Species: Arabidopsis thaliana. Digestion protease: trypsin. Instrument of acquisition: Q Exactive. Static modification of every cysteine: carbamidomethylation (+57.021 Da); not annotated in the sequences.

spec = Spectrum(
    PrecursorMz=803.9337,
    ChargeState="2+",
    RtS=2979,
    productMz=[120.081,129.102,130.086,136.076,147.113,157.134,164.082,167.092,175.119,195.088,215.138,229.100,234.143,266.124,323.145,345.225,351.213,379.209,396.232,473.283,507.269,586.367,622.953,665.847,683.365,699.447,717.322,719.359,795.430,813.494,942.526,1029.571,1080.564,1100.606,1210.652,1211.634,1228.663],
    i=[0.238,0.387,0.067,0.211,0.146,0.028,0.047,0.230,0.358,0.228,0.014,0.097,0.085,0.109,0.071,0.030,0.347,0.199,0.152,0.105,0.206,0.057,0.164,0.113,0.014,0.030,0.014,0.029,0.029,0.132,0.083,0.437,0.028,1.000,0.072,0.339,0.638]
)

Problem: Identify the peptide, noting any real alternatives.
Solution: ALGHQASENILQAVR [near certain]

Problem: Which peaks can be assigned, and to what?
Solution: 157.134 a2, 167.092 int GH-CO, 175.119 y1, 195.088 int GH, 266.124 int HQ, 323.145 int GHQ, 345.225 y3, 351.213 a4, 379.209 b4, 473.283 y4, 507.269 b5, 586.367 y5, 683.365 y12++, 699.447 y6, 795.430 precursor-NH3++, 813.494 y7, 1029.571 y9, 1100.606 y10, 1210.652 y11-H2O, 1211.634 y11-NH3, 1228.663 y11

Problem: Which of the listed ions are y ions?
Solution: y1, y3, y4, y5, y6, y7, y9, y10, y11 and y12.

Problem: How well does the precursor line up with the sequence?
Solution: The calculated m/z equals 803.9366; accordingly, the error equals -3.6 ppm.

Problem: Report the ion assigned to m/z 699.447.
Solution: m/z: 699.447 | Ion: y6 | Description: the last 6 residues (ILQAVR), charge 1+

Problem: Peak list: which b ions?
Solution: b4 and b5.